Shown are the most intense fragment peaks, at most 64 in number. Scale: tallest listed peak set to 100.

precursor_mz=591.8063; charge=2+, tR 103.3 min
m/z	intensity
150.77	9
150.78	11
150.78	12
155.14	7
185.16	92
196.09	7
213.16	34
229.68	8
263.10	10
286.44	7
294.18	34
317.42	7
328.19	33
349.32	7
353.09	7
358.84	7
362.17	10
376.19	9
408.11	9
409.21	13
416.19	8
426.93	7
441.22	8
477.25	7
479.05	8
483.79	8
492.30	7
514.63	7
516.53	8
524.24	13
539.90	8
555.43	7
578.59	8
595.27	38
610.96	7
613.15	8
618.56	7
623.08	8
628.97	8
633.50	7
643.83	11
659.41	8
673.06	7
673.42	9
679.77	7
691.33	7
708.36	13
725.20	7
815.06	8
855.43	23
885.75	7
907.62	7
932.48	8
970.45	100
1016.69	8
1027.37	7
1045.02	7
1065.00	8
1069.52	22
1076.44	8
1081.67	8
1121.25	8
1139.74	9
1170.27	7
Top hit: IVDFLADDFK
Chance of being right: 0.99
Elemental formula: C56H83N11O17 | Monoisotopic mass: 1181.5968 Da | Mass error: +1.0 ppm | Backbone bonds with an ion: 8 of 9 | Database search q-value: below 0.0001 | Measured neutral mass: 1181.598 Da | Order not fixed by the main ion series: F9-K10
Annotation: y8 at 970.45; a2 at 185.16; y5 at 595.27; b2 at 213.16; y2 at 294.18; b3 at 328.19; y7 at 855.43; y9 at 1069.52; y4 at 524.24; y6 at 708.36; y3 at 409.21; internal VDF at 362.17; internal DF at 263.10; internal DFL at 376.19; y6-NH3 at 691.33

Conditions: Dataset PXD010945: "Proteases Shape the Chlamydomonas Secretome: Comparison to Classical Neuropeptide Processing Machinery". The sample comes from Chlamydomonas reinhardtii. Experimental condition: material: soluble secretome of mating gametes; extract: SDS-PAGE gel slice, tryptic digest. Enzyme used for proteolysis: trypsin. Instrument of acquisition: Orbitrap Fusion.